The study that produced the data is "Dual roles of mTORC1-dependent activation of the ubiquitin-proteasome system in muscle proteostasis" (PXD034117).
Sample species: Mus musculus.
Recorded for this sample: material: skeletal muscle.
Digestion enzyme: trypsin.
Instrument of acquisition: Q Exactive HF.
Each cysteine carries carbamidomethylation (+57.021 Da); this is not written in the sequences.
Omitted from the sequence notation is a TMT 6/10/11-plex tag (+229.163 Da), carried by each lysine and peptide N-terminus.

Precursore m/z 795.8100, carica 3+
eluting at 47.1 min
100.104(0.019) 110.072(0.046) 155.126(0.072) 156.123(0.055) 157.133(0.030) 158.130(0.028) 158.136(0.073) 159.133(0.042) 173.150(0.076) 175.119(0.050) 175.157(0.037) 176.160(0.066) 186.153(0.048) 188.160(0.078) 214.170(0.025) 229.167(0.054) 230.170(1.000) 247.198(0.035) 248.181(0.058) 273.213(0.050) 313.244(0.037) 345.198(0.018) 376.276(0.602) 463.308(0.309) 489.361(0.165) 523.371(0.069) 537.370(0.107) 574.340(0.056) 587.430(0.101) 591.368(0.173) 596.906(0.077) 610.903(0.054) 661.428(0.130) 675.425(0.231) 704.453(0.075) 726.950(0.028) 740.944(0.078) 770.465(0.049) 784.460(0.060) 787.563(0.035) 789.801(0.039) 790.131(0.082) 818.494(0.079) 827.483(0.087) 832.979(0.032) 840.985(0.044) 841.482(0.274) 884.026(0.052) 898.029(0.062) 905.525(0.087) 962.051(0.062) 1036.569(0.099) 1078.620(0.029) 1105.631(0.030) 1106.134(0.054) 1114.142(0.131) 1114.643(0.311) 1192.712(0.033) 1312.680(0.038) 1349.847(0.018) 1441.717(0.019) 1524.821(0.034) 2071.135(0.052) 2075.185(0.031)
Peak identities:
ion	m/z
tag ion	230.170
y1	376.276
y2	463.308
b3²⁺	537.370
y3-NH3	574.340
b1	587.430
y3	591.368
b4²⁺	610.903
b5²⁺	675.425
y4	704.453
b6²⁺	740.944
b7²⁺	784.460
p-H2O³⁺	789.801
p-NH3³⁺	790.131
y5	818.494
b8²⁺	841.482
b9²⁺	898.029
y6	905.525
b10²⁺	962.051
y7	1036.569
y9	1312.680
b5	1349.847
y10	1441.717
Best candidate: KKEFEMSNLQSK
P(correct): 0.99
PTMs: only the fixed ones | Theoretical neutral mass: 2384.3909 Da | Precursor error: +7.2 ppm | Bond coverage: 11 of 11 | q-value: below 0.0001 | Precursor neutral mass: 2384.408 Da | Order taken from the database: none